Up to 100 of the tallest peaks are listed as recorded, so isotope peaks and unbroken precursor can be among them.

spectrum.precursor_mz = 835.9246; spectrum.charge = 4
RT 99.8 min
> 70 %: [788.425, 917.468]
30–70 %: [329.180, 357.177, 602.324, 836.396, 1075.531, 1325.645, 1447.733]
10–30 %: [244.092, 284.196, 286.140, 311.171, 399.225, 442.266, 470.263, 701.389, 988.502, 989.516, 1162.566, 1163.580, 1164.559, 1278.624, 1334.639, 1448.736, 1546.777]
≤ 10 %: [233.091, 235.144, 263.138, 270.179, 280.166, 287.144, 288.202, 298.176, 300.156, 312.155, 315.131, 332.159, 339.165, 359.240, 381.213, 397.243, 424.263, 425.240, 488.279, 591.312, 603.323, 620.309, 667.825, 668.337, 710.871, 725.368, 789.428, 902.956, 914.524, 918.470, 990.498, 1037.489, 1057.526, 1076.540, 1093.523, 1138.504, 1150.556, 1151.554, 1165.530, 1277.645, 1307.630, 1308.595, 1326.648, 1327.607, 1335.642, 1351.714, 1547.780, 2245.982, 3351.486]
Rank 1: ADGLLPTVVVDEHDTALGLVYSSAESVNEALR (90%)
PTMs: none; Elemental formula: C145H234N38O52; Calculated monoisotopic mass: 3339.6834 Da; Error: -4.2 ppm; Cleavages seen: 14 of 31; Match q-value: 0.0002; Protein match: Histidine biosynthesis trifunctional protein (SMACR_02870, A0A8S8ZWA6)
Marked peaks: int(VY-CO) = 235.144, b3 = 244.092, int(VY) = 263.138, int(GLV) = 270.179, int(PTV-H2O) = 280.166, int(GLL) = 284.196, int(DGL) = 286.140, int(DGL) M+1 = 287.144, y2 = 288.202, int(PTV) = 298.176, int(NEA) = 315.131, a4 = 329.180, b4-H2O = 339.165, b4 = 357.177, y3 = 359.240, int(PTVV) = 397.243, int(DGLL) = 399.225, a5 = 442.266, b5 = 470.263, y4 = 488.279, y5 = 602.324, y5 M+1 = 603.323, y6 = 701.389, y7 = 788.425, y7 M+1 = 789.428, y8 = 917.468, y8 M+1 = 918.470, y9 = 988.502, y10-H2O = 1057.526, y10 = 1075.531, y10 M+1 = 1076.540, y11 = 1162.566, y24-H2O++ = 1278.624, y12-H2O = 1307.630, y12-NH3 = 1308.595, y12 = 1325.645, y12 M+1 = 1326.648

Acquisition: The origin of the sample is Sordaria macrospora. Sample conditions: strain: R19027 (wild type); genotype: wild type; genome: PRJNA391581; material: mycelium; time: 7 days; medium: BMM liquid medium; method: trypsin digestion, pH 8. Protein cleavage by trypsin.